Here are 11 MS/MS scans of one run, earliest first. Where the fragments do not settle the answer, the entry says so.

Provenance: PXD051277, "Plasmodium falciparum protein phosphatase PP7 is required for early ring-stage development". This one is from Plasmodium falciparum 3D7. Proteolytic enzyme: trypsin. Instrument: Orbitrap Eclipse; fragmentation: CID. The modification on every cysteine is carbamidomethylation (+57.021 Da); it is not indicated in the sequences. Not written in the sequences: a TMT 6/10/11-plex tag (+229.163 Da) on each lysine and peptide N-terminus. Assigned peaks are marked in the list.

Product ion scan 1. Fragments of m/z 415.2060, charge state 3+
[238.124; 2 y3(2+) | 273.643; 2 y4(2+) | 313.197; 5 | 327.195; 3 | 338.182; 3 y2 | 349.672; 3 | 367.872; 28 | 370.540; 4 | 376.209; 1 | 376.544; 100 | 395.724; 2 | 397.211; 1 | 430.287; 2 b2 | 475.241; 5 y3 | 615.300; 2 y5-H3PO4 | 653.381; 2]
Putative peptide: SITS(+79.97)AHYR
Estimated probability: 0.70
Close rivals: SIT(+79.97)SAHYR - 0.15
Too few site-determining ions to place the modification firmly.
From protein: Ras-related protein Rab-11B (PF3D7_1340700, C0H5G2)

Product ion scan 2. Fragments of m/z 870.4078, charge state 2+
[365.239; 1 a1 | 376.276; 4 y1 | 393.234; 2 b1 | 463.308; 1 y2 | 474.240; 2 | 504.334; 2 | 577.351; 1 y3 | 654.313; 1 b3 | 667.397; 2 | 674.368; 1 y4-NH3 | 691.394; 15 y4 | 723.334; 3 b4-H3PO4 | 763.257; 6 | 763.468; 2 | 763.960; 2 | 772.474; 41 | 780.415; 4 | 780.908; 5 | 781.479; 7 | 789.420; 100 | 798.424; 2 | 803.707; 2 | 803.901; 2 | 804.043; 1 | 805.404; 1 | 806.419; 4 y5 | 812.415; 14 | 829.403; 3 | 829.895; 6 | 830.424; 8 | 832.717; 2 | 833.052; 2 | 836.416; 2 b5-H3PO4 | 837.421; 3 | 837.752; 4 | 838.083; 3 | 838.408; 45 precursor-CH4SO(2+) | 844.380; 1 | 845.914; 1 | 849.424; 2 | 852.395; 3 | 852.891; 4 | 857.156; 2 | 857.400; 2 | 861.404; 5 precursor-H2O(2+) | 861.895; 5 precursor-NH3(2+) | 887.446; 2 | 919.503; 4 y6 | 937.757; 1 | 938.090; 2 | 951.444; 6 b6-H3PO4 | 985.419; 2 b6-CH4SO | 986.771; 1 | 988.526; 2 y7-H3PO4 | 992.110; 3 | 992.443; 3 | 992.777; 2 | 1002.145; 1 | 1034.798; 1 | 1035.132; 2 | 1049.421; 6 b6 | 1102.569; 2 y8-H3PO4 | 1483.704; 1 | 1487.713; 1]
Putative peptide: YM(+15.99)NS(+79.97)IDNNSK
Estimated probability: 0.99
Modifications: oxidation on M2 and phosphorylation on S4
Formula: C64[13C]8H117N16[15N]2O27PS
Cleavages seen: 8 of 9
From protein: Protein kinase, putative (PF3D7_0926100, Q8I2P8)
Order taken from the database: M2-N3

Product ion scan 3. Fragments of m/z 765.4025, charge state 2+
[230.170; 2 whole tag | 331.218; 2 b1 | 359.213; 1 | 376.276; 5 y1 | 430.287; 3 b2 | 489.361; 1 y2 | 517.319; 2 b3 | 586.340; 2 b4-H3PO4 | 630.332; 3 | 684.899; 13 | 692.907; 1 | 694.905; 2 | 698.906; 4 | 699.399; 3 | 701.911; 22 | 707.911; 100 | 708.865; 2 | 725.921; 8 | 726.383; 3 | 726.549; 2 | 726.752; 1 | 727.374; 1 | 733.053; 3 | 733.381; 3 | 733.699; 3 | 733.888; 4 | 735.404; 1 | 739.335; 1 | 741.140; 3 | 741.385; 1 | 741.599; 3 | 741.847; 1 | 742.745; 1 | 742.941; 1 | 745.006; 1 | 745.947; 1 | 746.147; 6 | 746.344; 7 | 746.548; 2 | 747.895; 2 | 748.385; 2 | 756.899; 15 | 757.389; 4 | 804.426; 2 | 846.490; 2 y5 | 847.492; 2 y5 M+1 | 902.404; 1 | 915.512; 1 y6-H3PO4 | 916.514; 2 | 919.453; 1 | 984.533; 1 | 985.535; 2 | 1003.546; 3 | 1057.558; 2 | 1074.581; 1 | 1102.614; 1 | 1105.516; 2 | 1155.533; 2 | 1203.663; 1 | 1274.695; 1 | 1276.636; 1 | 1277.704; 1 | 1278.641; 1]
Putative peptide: TVSS(+79.97)ENNIK
Estimated probability: 0.90
Modifications: phosphorylation on S4
Formula: C56[13C]8H111N14[15N]2O24P
Cleavages seen: 6 of 8
From protein: Uncharacterized protein (PF3D7_0504800, C0H4C4)
Order taken from the database: E5-N7

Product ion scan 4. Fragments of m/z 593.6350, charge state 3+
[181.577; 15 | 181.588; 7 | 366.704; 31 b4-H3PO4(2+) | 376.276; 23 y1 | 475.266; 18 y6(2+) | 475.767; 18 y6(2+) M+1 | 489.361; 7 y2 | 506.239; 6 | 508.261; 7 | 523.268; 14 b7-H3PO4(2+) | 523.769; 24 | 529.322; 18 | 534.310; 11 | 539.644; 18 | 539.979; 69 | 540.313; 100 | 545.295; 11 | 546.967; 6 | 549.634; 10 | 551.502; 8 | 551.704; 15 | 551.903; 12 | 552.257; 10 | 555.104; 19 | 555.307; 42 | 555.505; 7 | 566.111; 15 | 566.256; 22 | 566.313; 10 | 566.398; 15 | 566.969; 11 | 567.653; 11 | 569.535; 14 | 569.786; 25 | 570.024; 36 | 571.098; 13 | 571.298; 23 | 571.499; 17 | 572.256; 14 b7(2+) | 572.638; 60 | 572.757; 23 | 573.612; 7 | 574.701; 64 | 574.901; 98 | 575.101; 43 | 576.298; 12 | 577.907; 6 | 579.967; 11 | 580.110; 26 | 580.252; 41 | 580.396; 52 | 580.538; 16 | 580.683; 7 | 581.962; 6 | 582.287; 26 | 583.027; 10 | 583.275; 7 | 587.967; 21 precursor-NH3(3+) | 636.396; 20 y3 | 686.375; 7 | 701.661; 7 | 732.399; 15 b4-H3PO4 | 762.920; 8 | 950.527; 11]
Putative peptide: RNYS(+79.97)PTDM(+15.99)IK
Estimated probability: 0.90
Modifications: phosphorylation on S4 and oxidation on M8
Formula: C68[13C]8H126N17[15N]2O25PS
Cleavages seen: 4 of 9
From protein: peptidylprolyl isomerase (PF3D7_0812500, Q8IAW1)
Order taken from the database: R1-S4, P5-D7

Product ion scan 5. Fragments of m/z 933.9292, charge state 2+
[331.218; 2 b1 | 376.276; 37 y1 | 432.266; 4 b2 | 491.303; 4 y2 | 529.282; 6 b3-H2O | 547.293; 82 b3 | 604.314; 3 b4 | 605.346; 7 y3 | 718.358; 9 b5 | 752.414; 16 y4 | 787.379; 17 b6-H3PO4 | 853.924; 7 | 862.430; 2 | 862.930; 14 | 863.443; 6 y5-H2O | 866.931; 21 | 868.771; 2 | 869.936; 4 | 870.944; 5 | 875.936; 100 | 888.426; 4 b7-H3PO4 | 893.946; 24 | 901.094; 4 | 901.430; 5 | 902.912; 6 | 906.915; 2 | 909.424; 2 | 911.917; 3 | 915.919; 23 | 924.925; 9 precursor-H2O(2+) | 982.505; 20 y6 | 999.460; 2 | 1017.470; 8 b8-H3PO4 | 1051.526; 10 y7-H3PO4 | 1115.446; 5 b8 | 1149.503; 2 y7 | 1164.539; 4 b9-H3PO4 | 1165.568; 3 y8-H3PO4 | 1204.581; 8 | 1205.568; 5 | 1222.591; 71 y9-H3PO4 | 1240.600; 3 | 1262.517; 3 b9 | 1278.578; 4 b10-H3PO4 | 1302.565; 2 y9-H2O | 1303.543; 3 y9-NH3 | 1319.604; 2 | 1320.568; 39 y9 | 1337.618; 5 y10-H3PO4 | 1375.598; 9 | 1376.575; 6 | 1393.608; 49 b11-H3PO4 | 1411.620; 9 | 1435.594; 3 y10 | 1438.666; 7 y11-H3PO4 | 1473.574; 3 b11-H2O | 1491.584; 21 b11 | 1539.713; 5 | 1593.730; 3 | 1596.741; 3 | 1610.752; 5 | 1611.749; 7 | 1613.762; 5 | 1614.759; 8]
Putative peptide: TTDGNS(+79.97)TEFNDK
Estimated probability: 0.99
Modifications: phosphorylation on S6
Formula: C69[13C]8H122N17[15N]2O32P
Cleavages seen: 10 of 11
From protein: Uncharacterized protein MAL13P1.336 (MAL13P1.336, Q8ID39)
Order taken from the database: T7-E8

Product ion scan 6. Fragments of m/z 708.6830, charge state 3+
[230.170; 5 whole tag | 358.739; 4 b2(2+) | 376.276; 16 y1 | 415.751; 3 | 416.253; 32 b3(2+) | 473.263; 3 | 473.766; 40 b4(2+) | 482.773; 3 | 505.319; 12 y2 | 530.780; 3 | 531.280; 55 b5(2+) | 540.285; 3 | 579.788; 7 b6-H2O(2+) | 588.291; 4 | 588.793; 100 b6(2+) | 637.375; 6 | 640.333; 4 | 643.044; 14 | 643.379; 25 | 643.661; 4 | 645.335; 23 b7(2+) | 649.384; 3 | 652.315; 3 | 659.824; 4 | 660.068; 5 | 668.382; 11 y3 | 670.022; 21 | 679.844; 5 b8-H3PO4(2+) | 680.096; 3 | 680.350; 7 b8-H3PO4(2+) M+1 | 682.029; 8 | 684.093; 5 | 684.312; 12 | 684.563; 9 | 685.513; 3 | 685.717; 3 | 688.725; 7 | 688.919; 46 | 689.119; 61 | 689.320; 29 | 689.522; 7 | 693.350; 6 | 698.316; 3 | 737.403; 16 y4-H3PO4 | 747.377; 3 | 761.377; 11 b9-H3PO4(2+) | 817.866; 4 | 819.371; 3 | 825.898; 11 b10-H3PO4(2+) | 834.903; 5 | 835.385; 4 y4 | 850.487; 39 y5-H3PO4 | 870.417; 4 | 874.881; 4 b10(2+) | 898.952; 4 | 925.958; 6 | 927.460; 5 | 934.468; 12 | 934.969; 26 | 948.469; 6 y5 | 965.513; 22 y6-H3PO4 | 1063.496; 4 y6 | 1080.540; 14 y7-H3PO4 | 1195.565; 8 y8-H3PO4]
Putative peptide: KEDDDDIS(+79.97)YEK
Estimated probability: 0.99
Modifications: phosphorylation on S8
Formula: C80[13C]12H146N16[15N]3O35P
Cleavages seen: 9 of 10
From protein: DnaJ protein, putative (PF3D7_0523400, Q8I3N0)
Order taken from the database: K1-E2

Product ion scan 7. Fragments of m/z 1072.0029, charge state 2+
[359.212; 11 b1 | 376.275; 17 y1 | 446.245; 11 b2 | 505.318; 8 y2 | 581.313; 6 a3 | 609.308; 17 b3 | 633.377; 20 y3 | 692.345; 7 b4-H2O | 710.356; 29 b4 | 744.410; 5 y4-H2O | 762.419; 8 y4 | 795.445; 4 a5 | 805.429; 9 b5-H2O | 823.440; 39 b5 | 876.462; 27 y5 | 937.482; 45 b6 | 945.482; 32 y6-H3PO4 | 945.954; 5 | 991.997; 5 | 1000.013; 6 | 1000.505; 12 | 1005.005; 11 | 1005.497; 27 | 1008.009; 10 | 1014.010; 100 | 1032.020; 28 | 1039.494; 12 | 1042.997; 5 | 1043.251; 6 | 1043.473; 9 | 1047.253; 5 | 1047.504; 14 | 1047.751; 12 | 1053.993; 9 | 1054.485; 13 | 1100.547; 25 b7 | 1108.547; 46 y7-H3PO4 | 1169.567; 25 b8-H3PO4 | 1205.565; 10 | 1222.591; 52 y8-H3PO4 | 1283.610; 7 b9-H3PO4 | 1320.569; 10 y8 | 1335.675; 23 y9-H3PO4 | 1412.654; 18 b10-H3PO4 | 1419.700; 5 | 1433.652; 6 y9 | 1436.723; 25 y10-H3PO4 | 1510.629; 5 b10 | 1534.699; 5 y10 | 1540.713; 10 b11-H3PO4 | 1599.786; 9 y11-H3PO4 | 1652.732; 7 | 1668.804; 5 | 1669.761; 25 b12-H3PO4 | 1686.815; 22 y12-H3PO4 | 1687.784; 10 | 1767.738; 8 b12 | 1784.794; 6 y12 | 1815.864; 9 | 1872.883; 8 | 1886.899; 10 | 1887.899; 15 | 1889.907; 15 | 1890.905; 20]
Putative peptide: ESYTLNYS(+79.97)NEQEK
Estimated probability: 0.99
Modifications: phosphorylation on S8
Formula: C84[13C]8H142N19[15N]2O35P
Cleavages seen: 12 of 12
From protein: Uncharacterized protein (PF3D7_0928200, Q8I2M7)
Order taken from the database: none

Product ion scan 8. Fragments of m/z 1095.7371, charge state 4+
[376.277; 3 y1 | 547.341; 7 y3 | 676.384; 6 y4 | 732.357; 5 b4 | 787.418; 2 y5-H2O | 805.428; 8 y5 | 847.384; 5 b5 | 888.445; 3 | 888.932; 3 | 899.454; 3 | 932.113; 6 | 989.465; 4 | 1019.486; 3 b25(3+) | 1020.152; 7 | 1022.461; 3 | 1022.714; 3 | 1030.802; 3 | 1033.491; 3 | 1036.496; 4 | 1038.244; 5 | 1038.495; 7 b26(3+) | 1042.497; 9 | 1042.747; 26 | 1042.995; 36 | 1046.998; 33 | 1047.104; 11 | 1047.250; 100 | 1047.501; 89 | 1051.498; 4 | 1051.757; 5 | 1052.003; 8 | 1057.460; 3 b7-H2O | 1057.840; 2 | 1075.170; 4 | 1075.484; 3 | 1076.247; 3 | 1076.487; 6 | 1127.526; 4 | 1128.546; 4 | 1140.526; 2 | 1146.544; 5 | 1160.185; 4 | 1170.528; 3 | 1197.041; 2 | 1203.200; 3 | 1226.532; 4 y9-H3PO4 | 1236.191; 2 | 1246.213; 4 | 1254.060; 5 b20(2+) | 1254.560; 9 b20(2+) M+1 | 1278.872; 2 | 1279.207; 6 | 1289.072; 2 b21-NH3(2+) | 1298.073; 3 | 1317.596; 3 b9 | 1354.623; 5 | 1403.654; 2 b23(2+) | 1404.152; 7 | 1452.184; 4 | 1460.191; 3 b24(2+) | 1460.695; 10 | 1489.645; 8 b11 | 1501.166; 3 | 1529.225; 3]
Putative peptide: INCDDNNLEGDSFNVANRNDSIVLHGS(+79.97)NT(+79.97)EEGNK
Estimated probability: 0.75
Close rivals: INCDDNNLEGDSFNVANRNDS(+79.97)IVLHGS(+79.97)NTEEGNK - 0.10
Too few site-determining ions to place the modification firmly.
From protein: Uncharacterized protein (PF3D7_0609700, C6KSU4)

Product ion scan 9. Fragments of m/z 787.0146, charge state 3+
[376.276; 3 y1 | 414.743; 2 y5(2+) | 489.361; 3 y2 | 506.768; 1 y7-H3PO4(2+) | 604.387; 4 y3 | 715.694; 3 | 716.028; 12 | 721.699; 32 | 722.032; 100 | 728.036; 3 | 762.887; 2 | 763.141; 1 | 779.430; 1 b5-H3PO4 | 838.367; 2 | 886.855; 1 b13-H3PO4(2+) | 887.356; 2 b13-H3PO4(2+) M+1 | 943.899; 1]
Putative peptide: LGFYS(+79.97)NEES(+79.97)DSHDIK
Estimated probability: 0.75
Close rivals: LGFYS(+79.97)NEESDS(+79.97)HDIK - 0.15
Too few site-determining ions to place the modification firmly.
From protein: Uncharacterized protein (PF3D7_1425800, Q8ILK5)

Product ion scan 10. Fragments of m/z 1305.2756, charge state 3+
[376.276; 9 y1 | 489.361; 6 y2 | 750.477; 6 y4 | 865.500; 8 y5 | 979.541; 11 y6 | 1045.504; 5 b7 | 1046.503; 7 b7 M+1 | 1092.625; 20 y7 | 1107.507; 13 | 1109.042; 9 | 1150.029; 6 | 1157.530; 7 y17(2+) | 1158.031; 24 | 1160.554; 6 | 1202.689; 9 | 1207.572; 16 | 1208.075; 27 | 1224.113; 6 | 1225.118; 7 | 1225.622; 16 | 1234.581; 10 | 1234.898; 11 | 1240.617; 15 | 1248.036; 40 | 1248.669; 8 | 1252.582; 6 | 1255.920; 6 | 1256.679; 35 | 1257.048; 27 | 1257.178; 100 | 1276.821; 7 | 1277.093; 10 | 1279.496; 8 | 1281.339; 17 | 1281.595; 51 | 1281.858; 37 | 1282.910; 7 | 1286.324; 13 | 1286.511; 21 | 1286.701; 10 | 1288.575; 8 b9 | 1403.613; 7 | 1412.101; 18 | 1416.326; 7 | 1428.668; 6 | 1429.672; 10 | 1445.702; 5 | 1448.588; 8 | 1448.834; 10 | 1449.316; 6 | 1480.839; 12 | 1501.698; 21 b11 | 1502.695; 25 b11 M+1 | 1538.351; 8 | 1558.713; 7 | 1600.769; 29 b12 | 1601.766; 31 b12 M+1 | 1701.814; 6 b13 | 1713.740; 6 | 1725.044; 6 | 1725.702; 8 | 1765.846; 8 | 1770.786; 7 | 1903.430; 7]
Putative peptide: NETNDLENENVVTSM(+15.99)DVS(+79.97)YENVLNDNFIK
Estimated probability: 0.40
Close rivals: NETNDLENENVVTS(+79.97)M(+15.99)DVSYENVLNDNFIK - 0.40; NETNDLENENVVTSM(+15.99)DVSY(+79.97)ENVLNDNFIK - 0.05
Too few site-determining ions to place the modification firmly.
From protein: GRIP and coiled-coil domain-containing protein (PF3D7_0305200, O97237)

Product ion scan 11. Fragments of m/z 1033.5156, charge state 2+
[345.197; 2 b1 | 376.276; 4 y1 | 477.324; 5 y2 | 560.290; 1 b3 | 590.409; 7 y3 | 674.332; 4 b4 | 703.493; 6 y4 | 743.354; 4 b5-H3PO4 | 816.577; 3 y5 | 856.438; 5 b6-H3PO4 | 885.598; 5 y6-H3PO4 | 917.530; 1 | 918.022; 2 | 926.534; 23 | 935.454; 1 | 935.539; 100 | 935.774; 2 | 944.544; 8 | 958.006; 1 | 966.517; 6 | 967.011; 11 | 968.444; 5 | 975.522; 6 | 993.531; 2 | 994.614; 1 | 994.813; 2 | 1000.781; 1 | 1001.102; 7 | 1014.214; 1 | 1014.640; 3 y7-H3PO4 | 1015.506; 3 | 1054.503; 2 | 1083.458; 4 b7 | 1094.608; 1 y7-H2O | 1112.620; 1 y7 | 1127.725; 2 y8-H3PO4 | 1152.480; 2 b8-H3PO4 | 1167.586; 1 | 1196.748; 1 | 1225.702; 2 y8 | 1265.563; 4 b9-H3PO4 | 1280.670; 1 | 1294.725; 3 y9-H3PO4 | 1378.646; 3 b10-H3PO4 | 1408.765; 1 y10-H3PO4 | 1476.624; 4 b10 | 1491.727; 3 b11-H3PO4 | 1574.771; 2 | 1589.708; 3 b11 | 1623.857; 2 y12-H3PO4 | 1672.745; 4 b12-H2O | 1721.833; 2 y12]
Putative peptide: DTNNS(+79.97)IES(+79.97)IILTK
Estimated probability: 0.99
Modifications: phosphorylation on S5 and phosphorylation on S8
Formula: C77[13C]8H148N18[15N]2O34P2
Cleavages seen: 11 of 12
From protein: FHA domain-containing protein, putative (PF3D7_1133700, Q8II28)
Order taken from the database: T2-N3